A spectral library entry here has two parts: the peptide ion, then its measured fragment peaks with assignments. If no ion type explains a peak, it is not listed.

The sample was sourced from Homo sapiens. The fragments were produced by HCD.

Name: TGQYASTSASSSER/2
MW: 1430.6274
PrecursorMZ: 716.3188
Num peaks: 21
159.076 43 b2
186.087 28 int(GQ)
287.135 593 b3
422.203 129 a4
450.196 232 b4
478.226 61 y4
503.221 54 b5-18
504.211 29 b5-17
521.234 363 b5
565.257 181 y5
608.267 56 b6
628.282 133 y12-18^2+
636.293 240 y6
665.791 40 y13^2+
707.315 249 precursor-18^2+
723.328 319 y7
824.376 434 y8
867.391 37 b9
911.404 999 y9
982.443 791 y10
1145.509 603 y11
Probability: 0.99

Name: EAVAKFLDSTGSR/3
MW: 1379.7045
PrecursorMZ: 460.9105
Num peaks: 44
120.081 445 imm. F
158.093 111 y1-17
161.092 56 int(ST-28)
175.072 48 int(DS-28)
175.119 244 y1
189.088 55 int(ST)
201.124 59 int(LD-28)
201.609 48 y4-18^2+
203.067 41 int(DS)
210.614 40 y4^2+
229.119 88 int(LD)
233.166 107 int(FL-28)
242.151 66 int(AVA)
245.125 126 y2-17
254.127 56 y5^2+
261.160 40 int(FL)
262.151 102 y2
301.161 55 y3-18
302.146 93 y3-17
319.173 999 y3
353.183 351 b4-18
376.189 81 int(FLD)
389.255 45 int(KFL)
402.213 62 y4-18
403.194 53 y4-17
420.221 591 y4
481.278 147 b5-18
489.244 66 y5-18
490.230 33 y5-17
496.764 34 y9-18^2+
497.264 34 y9-18^2+ isotope
504.284 148 int(KFLD)
505.767 105 y9^2+
507.253 987 y5
604.269 208 y6-18
622.281 931 y6
628.347 701 b6-18
646.357 58 b6
717.355 55 y7-18
735.365 241 y7
741.430 116 b7-18
856.457 103 b8-18
864.425 45 y8-18
882.432 299 y8
Probability: 0.98

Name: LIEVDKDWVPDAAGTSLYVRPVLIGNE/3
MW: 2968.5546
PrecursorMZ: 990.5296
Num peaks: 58
136.077 53 imm. Y
148.061 196 y1
159.093 40 imm. W
172.072 217 int(GN)
197.129 66 int(VP)
199.181 444 a2
213.088 280 int(PD)
227.177 317 b2
245.078 150 y2-17
262.104 224 y2
284.125 384 int(PDA)
301.116 45 y3-18
302.100 176 y3-17
310.215 127 int(PVL)
319.126 287 y3
343.198 39 int(VDK)
355.161 217 int(PDAA)
356.219 278 b3
401.185 39 int(DWV)
412.184 112 int(PDAAG)
415.185 120 y4-17
432.211 248 y4
455.290 51 b4
513.232 104 int(PDAAGT)
529.276 51 int(KDWV)
545.294 131 y5
570.317 106 b5
698.414 39 b6
741.415 263 y7
796.898 39 b15-18^2+
813.425 198 b7
880.496 60 y8-17
897.523 504 y8
927.503 63 y18-18^2+
927.993 136 y18-17^2+
936.498 60 y18^2+
937.001 134 y18^2+ isotope
971.523 54 a8
981.526 39 b8-18
996.588 526 y9
999.518 307 b8
1070.600 46 a9
1098.587 999 b9
1106.570 45 b20-17^2+
1115.079 287 b20^2+
1115.586 499 b20^2+ isotope
1142.647 47 y10-17
1159.655 721 y10
1213.149 146 b22^2+
1213.658 336 b22^2+ isotope
1269.668 228 b23^2+
1272.748 272 y11
1317.735 44 b24-17^2+
1326.224 110 b24^2+
1354.753 109 b25^2+
1359.782 209 y12
1381.712 57 b12
1517.848 120 y14
Probability: 0.99